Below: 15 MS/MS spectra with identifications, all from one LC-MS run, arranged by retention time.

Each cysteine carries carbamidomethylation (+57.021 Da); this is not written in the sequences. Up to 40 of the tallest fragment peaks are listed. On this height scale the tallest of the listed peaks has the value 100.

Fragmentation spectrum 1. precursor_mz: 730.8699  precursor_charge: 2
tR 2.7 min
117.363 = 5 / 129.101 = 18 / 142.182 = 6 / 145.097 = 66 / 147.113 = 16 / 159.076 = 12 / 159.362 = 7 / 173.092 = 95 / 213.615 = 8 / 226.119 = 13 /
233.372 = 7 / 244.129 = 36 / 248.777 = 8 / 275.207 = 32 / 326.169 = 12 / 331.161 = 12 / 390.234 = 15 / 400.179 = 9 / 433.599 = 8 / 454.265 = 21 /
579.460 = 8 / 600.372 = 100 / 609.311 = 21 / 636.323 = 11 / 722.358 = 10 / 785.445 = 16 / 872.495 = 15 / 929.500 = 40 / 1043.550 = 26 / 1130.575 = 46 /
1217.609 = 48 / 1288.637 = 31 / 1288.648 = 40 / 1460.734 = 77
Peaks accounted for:
ion	m/z
y1 +K	147.113
y2 +K	275.207
y3 +D	390.234
y5 +PL	600.372
y7 +GQ	785.445
y8 +S	872.495
y9 +G	929.500
y10 +N	1043.550
y11 +S	1130.575
y12 +S	1217.609
y12^2	609.311
y13 +A	1288.648
b2 +TA	173.092
b3 +A	244.129
b4 +S	331.161
y1-H2O	129.101
y13-NH3^2	636.323
b3-H2O	226.119
b5-H2O	400.179
a2	145.097
precursor-NH3^2	722.358
precursor	1460.734
internal AS	159.076
internal PLD	326.169
internal PLDK	454.265
Proposed peptides:
1. TAASSNGSGQPLDKK (0.99)
Modifications: none | Monoisotopic mass: 1459.7267 Da | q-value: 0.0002 | Order taken from the database: T1-A2, G9-Q10, P11-L12

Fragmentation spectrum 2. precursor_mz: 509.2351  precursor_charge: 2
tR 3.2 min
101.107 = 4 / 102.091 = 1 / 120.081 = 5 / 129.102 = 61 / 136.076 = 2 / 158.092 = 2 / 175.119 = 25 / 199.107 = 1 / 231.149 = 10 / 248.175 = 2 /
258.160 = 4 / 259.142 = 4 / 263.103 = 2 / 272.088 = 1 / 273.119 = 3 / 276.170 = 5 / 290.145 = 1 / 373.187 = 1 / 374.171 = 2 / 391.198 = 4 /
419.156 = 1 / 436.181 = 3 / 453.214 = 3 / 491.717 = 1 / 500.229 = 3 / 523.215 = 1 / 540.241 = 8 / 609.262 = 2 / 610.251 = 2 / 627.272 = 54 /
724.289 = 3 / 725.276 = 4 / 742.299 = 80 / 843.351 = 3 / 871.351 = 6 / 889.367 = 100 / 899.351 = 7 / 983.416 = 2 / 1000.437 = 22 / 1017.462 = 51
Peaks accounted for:
ion	m/z
y1 +R	175.119
y2 +D	290.145
y4 +SY	540.241
y5 +S	627.272
y6 +D	742.299
y7 +F	889.367
b2 +KF	276.170
b3 +D	391.198
b7	843.351
y1-NH3	158.092
y2-NH3	273.119
y3-NH3	436.181
y4-NH3	523.215
y5-H2O	609.262
y5-NH3	610.251
y6-H2O	724.289
y6-NH3	725.276
y7-H2O	871.351
b2-H2O	258.160
b2-NH3	259.142
b3-H2O	373.187
b3-NH3	374.171
a1	101.107
a2	248.175
precursor-H2O^2	500.229
precursor	1017.462
internal FD	263.103
immonium F	120.081
immonium Y	136.076
Proposed peptides:
1. KFDSSYDR (0.99)
Modifications: none | Monoisotopic mass: 1016.4563 Da | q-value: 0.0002 | Order taken from the database: S5-Y6

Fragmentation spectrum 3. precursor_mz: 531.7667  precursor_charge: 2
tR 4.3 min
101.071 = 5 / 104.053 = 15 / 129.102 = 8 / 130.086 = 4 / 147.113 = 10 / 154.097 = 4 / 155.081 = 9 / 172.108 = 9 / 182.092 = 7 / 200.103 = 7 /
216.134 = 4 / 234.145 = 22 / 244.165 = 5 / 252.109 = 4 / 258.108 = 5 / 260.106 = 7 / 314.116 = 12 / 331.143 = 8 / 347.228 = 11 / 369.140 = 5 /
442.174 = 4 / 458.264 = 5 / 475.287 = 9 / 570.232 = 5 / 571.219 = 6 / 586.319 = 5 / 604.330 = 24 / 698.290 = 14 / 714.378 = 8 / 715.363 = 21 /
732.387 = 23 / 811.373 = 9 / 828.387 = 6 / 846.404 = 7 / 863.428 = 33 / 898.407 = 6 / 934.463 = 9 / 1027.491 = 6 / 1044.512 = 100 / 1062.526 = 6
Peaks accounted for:
ion	m/z
y1 +K	147.113
y2 +S	234.145
y3 +L	347.228
y4 +Q	475.287
y5 +E	604.330
y6 +Q	732.387
y7 +M	863.428
y8 +A	934.463
b2 +QA	200.103
b3 +M	331.143
y1-H2O	129.102
y1-NH3	130.086
y2-H2O	216.134
y4-NH3	458.264
y5-H2O	586.319
y6-H2O	714.378
y6-NH3	715.363
y7-NH3	846.404
b2-H2O	182.092
b3-NH3	314.116
b4-NH3	442.174
b5-H2O	570.232
b5-NH3	571.219
b6-H2O	698.290
b7-H2O	811.373
b8-H2O	898.407
a1	101.071
a2	172.108
precursor	1062.526
internal QE	258.108
internal MQ	260.106
immonium M	104.053
Proposed peptides:
1. QAMQEQLSK (0.99)
Modifications: none | Monoisotopic mass: 1061.5175 Da | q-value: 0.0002 | Order taken from the database: none

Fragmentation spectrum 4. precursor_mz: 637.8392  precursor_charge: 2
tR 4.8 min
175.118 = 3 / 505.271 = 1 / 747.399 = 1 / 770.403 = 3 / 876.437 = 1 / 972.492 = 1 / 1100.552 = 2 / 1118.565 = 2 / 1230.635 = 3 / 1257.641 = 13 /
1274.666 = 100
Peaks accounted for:
ion	m/z
y1 +R	175.118
y4 +TTQ	505.271
y6 +LE	747.399
y7 +E	876.437
y9 +LE	1118.565
b6	770.403
b8 +TT	972.492
b9 +Q	1100.552
precursor	1274.666
Proposed peptides:
1. RLEELETTQR (0.90)
Modifications: none | Monoisotopic mass: 1273.6626 Da | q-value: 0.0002 | Order taken from the database: L2-E3, L5-E6

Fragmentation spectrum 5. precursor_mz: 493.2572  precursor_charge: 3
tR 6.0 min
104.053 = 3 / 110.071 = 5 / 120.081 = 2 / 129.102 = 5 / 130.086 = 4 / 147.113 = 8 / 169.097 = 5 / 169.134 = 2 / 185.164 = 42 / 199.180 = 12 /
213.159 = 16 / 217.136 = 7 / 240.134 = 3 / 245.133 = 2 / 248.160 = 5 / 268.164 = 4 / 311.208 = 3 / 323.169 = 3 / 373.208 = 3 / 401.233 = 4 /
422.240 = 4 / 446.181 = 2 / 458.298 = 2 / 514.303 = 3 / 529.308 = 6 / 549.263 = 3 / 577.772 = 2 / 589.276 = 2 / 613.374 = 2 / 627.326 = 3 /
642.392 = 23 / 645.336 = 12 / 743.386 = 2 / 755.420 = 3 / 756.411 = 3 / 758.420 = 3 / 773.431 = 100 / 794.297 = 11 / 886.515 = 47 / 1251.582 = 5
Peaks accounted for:
ion	m/z
y1 +K	147.113
y2 +T	248.160
y4 +PL	458.298
y9^2	549.263
y10^2 +G	577.772
y11 +P	1251.582
y1-H2O	129.102
y1-NH3	130.086
a2	199.180
immonium H	110.071
Proposed peptides:
1. LLPGHNNCNPLTK (0.90)
Modifications: only the fixed ones | Monoisotopic mass: 1476.7507 Da | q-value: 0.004 | Order taken from the database: H5-N9, P10-L11

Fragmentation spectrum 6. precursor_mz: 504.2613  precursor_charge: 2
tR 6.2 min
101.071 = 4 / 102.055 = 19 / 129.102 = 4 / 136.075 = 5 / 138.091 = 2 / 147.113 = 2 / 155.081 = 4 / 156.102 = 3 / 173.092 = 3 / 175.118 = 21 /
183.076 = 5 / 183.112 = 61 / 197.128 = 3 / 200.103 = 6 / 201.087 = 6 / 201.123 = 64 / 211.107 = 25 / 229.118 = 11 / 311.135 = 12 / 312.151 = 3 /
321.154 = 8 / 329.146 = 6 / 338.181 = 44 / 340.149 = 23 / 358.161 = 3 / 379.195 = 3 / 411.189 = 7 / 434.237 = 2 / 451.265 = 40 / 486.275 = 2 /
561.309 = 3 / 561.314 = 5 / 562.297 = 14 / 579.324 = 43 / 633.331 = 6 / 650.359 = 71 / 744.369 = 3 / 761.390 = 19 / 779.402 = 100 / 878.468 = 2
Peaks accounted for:
ion	m/z
y1 +R	175.118
y2 +Y	338.181
y3 +I	451.265
y4 +Q	579.324
y5 +A	650.359
y6 +E	779.402
y7 +V	878.468
b2 +EV	229.118
b3 +E	358.161
y2-NH3	321.154
y3-NH3	434.237
y4-H2O	561.314
y4-NH3	562.297
y5-NH3	633.331
y6-H2O	761.390
b2-H2O	211.107
b3-H2O	340.149
b4-H2O	411.189
a1	102.055
a2	201.123
internal EA-CO	173.092
internal EA-H2O	183.076
internal AQ	200.103
internal EA	201.087
internal EAQ-H2O	311.135
internal EAQ	329.146
immonium Q	101.071
immonium Y	136.075
Proposed peptides:
1. EVEAQIYR (0.99)
Modifications: none | Monoisotopic mass: 1006.5084 Da | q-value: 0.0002 | Order taken from the database: none

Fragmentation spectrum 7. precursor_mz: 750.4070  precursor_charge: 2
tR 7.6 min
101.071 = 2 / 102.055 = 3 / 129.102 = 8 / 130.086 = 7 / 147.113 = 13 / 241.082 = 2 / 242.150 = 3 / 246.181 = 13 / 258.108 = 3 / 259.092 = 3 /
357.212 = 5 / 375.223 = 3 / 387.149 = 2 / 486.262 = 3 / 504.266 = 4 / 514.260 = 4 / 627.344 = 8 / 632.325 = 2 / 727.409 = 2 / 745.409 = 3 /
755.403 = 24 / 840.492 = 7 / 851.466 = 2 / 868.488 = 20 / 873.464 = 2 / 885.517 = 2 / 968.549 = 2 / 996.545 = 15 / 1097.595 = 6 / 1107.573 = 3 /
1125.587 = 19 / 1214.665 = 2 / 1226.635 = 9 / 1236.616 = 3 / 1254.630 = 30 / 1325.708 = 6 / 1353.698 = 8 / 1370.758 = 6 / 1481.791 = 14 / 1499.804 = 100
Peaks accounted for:
ion	m/z
y1 +K	147.113
y2 +V	246.181
y3 +E	375.223
y4 +E	504.266
y5 +Q	632.325
y6 +L	745.409
y7 +Q	873.464
y10 +EVL	1214.665
y11 +R	1370.758
b4	514.260
b5 +L	627.344
b6 +Q	755.403
b7 +L	868.488
b8 +Q	996.545
b9 +E	1125.587
b10 +E	1254.630
b11 +V	1353.698
y1-H2O	129.102
y1-NH3	130.086
y3-H2O	357.212
b7-NH3	851.466
b9-H2O	1107.573
b10-H2O	1236.616
a1	102.055
a4	486.262
a6	727.409
a7	840.492
a8	968.549
a9	1097.595
a10	1226.635
a11	1325.708
precursor	1499.804
internal EE-H2O	241.082
internal LQ	242.150
internal QE	258.108
internal EE	259.092
internal QEE	387.149
immonium Q	101.071
Proposed peptides:
1. EREVLQLQEEVK (0.99)
Modifications: none | Monoisotopic mass: 1498.7991 Da | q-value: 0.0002 | Order taken from the database: E3-V4

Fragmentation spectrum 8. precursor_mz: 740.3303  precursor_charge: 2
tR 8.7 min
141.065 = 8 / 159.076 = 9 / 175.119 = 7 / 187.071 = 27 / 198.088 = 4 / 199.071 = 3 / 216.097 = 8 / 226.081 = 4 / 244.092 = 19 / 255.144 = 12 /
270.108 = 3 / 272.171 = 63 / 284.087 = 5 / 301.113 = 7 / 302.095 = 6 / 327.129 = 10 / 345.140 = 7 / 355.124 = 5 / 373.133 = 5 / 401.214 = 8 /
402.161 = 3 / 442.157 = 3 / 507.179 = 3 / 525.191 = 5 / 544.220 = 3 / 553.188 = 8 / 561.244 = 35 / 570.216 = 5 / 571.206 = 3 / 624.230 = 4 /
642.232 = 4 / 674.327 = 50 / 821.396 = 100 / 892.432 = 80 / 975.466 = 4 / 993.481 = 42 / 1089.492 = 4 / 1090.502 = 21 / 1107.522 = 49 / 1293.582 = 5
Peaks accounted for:
ion	m/z
y1 +R	175.119
y2 +P	272.171
y3 +E	401.214
y4 +C	561.244
y5 +L	674.327
y6 +F	821.396
y7 +A	892.432
y8 +T	993.481
y9 +N	1107.522
y11 +GE	1293.582
b2 +AD	187.071
b3 +G	244.092
b4 +E	373.133
y2-NH3	255.144
y4-NH3	544.220
y8-H2O	975.466
y9-NH3	1090.502
b3-H2O	226.081
b4-H2O	355.124
b6-H2O	570.216
b7-NH3	642.232
a2	159.076
a3	216.097
a4	345.140
internal DGE-H2O	284.087
internal GEN	301.113
internal DGE	302.095
internal GENT	402.161
Proposed peptides:
1. ADGENTAFLCEPR (0.99)
Modifications: only the fixed ones | Monoisotopic mass: 1478.6460 Da | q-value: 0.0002 | Order taken from the database: A1-D2

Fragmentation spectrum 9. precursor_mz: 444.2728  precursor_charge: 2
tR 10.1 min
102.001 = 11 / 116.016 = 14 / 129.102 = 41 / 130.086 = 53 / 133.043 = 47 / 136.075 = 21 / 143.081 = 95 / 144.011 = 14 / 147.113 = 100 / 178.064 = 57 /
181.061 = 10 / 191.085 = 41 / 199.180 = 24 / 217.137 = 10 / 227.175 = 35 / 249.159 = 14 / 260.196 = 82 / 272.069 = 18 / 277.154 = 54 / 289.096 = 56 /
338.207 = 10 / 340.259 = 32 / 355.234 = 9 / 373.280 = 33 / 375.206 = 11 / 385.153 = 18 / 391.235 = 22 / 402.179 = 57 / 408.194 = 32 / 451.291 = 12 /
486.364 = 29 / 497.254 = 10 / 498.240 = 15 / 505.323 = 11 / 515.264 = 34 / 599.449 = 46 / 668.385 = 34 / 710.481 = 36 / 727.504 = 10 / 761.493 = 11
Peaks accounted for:
ion	m/z
y1 +K	147.113
y2 +I	260.196
y3 +L	373.280
y4 +L	486.364
y5 +L	599.449
y6 +Q	727.504
b2 +CQ	289.096
b3 +L	402.179
b4 +L	515.264
y1-H2O	129.102
y1-NH3	130.086
y6-NH3	710.481
b2-NH3	272.069
b3-NH3	385.153
b4-H2O	497.254
b4-NH3	498.240
a1	133.043
internal LL-CO	199.180
internal LL	227.175
internal LLL	340.259
internal QLL	355.234
Proposed peptides:
1. CQLLLIK (0.90)
2. CQLLILK (0.10)
Mass alone cannot separate the I and L versions.
Modifications: only the fixed ones | Monoisotopic mass: 886.5310 Da | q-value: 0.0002 | Order taken from the database: none

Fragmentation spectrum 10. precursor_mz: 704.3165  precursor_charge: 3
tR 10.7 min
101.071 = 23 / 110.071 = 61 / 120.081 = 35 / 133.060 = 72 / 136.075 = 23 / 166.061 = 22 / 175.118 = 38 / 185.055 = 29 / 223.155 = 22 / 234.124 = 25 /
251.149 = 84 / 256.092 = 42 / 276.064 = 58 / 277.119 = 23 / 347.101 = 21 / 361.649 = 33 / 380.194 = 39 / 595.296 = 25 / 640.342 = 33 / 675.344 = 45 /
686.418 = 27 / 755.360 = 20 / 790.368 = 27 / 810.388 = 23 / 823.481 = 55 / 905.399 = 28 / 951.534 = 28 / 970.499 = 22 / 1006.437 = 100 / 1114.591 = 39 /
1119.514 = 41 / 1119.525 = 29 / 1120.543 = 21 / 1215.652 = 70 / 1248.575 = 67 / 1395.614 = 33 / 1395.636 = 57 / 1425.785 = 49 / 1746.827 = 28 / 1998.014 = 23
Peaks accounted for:
ion	m/z
y1 +R	175.118
y5	675.344
y6 +D	790.368
y7 +D	905.399
y8 +T	1006.437
y9 +L	1119.525
y10 +E	1248.575
y11 +F	1395.636
b2 +DC	276.064
b3 +A	347.101
y13-NH3^2	810.388
y14-H2O	1746.827
immonium Q	101.071
immonium F	120.081
Proposed peptides:
1. DCAQQLFELTDDKENER (0.99)
Modifications: only the fixed ones | Monoisotopic mass: 2109.9273 Da | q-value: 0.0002 | Order taken from the database: D1-C2, Q4-L6, K13-E16

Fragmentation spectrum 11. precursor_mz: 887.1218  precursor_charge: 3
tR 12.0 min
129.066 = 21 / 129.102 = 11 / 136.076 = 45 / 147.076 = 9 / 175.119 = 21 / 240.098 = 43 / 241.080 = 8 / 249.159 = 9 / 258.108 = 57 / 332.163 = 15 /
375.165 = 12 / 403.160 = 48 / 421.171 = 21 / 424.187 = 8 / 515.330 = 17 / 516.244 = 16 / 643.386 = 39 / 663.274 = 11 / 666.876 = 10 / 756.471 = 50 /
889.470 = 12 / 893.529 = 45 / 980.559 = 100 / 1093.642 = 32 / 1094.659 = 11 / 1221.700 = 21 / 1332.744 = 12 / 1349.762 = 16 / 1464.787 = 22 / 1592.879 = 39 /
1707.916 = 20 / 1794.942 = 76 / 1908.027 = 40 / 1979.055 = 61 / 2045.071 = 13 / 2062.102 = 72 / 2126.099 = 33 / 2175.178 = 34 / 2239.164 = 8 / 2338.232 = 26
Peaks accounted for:
ion	m/z
y1 +R	175.119
y4 +NLI	515.330
y5 +Q	643.386
y6 +L	756.471
y7 +H	893.529
y8 +S	980.559
y9 +L	1093.642
y10 +Q	1221.700
y11 +Q	1349.762
y12 +D	1464.787
y13 +K	1592.879
y14 +D	1707.916
y15 +S	1794.942
y16 +I	1908.027
y17 +A	1979.055
y18 +M(ox)	2126.099
y19 +L	2239.164
b2 +EQ	258.108
b3 +Y	421.171
y11-NH3	1332.744
y11-NH3^2	666.876
y18-CH4SO	2062.102
y19-CH4SO	2175.178
y20-CH4SO	2338.232
b2-H2O	240.098
b2-NH3	241.080
b3-H2O	403.160
b4-H2O	516.244
b5-H2O	663.274
internal LM(ox)A	332.163
internal YLM(ox)	424.187
immonium Y	136.076
Proposed peptides:
1. EQYLM(ox)AISDKDQQLSHLQNLIR (0.99)
Modifications: oxidation on M5 | Monoisotopic mass: 2658.3436 Da | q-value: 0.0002 | Order taken from the database: E1-Q2, N19-I21

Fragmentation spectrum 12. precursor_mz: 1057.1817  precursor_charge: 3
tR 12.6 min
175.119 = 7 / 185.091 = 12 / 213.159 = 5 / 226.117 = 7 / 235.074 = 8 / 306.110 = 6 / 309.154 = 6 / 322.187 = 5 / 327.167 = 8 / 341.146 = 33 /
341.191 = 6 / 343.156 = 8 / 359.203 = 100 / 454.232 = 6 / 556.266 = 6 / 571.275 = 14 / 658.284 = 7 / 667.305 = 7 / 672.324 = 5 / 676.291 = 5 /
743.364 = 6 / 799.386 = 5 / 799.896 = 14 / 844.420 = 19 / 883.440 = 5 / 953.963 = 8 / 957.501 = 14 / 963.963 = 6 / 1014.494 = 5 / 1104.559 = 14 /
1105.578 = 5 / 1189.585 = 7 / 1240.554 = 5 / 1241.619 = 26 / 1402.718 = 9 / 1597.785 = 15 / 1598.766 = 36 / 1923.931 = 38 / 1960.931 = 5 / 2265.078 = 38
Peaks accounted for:
ion	m/z
y1 +R	175.119
y3 +PS	359.203
y5 +PD	571.275
y6 +T	672.324
y7 +A	743.364
y8 +T	844.420
y9 +L	957.501
y10 +F	1104.559
y11 +H	1241.619
y14 +PCV	1597.785
y14^2	799.386
y17 +PTQ	1923.931
y3-H2O	341.191
y17-NH3^2	953.963
b2-H2O	185.091
b4-H2O	343.156
b7-H2O	676.291
internal VL	213.159
internal PQ	226.117
internal SM(ox)	235.074
internal ASM(ox)	306.110
internal PTQ-H2O	309.154
internal PTQ	327.167
internal PQD	341.146
internal PQDPTQ	667.305
Proposed peptides:
1. TTASM(ox)VSVLPQDPTQPCVHFLTATPDPSR (0.90)
Modifications: oxidation on M5 | Monoisotopic mass: 3168.5220 Da | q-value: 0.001 | Order taken from the database: T1-D12, P13-Q15, P16-V18, P25-D26, P27-S28

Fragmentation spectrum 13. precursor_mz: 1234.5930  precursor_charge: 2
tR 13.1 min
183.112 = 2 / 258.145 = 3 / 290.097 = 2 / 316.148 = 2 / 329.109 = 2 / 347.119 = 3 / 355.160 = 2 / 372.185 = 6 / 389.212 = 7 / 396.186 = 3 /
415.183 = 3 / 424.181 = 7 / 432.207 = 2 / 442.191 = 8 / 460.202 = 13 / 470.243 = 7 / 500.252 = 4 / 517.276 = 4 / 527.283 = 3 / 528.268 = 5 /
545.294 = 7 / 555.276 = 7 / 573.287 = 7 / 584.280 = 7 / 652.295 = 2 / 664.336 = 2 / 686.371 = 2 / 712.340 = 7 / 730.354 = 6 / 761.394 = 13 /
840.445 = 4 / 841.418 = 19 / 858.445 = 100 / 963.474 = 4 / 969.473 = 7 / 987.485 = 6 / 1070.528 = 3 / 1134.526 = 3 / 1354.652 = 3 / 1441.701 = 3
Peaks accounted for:
ion	m/z
y3 +NQK	389.212
y4 +Q	517.276
y5 +F	664.336
y6 +P	761.394
y7 +P	858.445
y8 +E	987.485
y9 +M(ox)	1134.526
b3 +LGS	258.145
b5 +SD	460.202
b6 +I	573.287
b7 +L	686.371
b9 +NY	963.474
y3-NH3	372.185
y7-NH3	841.418
y8-H2O	969.473
y9-CH4SO	1070.528
y13-CH4SO	1441.701
b5-H2O	442.191
b6-H2O	555.276
a5	432.207
a6	545.294
internal SSD	290.097
internal SDI	316.148
internal GSSD	347.119
internal PPFQN	584.280
internal PPFQNQ	712.340
Proposed peptides:
1. LGSSDILNYSGNLM(ox)EPPFQNQK (0.99)
Modifications: oxidation on M14 | Monoisotopic mass: 2467.1689 Da | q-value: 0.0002 | Order taken from the database: L1-S3, S4-D5, N8-Y9, S10-L13, N20-K22

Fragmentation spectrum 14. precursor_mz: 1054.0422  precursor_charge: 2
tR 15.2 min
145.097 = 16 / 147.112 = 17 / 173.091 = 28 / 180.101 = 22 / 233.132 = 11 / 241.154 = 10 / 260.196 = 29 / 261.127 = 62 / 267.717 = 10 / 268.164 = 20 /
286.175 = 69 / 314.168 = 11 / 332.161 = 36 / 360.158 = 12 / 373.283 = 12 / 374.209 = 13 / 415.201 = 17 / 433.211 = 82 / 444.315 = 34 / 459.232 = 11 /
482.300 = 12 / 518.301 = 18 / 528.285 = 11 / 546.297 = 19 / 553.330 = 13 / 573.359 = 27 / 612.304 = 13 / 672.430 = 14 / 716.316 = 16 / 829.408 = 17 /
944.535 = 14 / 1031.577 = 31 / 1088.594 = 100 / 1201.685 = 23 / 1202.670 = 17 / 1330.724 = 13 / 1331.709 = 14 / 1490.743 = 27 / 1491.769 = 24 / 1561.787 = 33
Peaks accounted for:
ion	m/z
y1 +K	147.112
y2 +I	260.196
y3 +L	373.283
y4 +A	444.315
y5 +E	573.359
y6 +V	672.430
y9 +SNA	944.535
y10 +S	1031.577
y11 +G	1088.594
y12 +I	1201.685
y13 +E	1330.724
y14 +C	1490.743
y15 +A	1561.787
b2 +TA	173.091
b3 +L	286.175
b4 +M(ox)	433.211
b5 +L	546.297
b3-H2O	268.164
b4-H2O	415.201
b5-CH4SO	482.300
b5-H2O	528.285
b6-CH4SO	553.330
a2	145.097
a5	518.301
internal LM(ox)-CO	233.132
internal LM(ox)	261.127
internal EAL	314.168
internal ALM(ox)	332.161
internal LM(ox)L	374.209
Proposed peptides:
1. TALM(ox)LACEIGSSNAVEALIK (0.99)
Modifications: oxidation on M4 | Monoisotopic mass: 2106.0701 Da | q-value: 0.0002 | Order taken from the database: T1-A2, S12-A14

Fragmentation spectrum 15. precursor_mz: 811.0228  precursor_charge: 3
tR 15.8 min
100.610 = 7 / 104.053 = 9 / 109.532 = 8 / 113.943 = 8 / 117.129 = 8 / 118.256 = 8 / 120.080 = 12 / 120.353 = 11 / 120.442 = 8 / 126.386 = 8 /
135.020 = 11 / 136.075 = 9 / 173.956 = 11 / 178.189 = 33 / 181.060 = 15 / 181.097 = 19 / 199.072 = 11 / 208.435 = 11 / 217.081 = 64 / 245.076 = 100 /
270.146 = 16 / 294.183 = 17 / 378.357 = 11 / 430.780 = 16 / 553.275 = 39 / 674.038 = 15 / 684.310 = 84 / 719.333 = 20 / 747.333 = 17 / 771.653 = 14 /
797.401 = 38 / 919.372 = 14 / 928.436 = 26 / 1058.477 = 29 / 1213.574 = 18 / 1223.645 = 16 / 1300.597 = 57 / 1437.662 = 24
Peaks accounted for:
ion	m/z
y5	553.275
y6 +M	684.310
y7 +I	797.401
y8 +M	928.436
y11 +GDI	1213.574
y12 +S	1300.597
y13 +H	1437.662
y13^2	719.333
y19^2	1058.477
b2 +DE	245.076
a2	217.081
internal APT	270.146
immonium M	104.053
immonium F	120.080
Proposed peptides:
1. DEAPTAMFMHSGDIMIMSGFSR (0.90)
Modifications: none | Monoisotopic mass: 2430.0476 Da | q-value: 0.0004 | Order taken from the database: D1-E2, P4-M9, G12-I14, S18-R22

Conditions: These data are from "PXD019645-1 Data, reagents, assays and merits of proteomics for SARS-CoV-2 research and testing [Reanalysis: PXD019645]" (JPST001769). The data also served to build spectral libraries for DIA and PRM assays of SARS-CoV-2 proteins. The protease used was trypsin. Spectra from Orbitrap Fusion Lumos.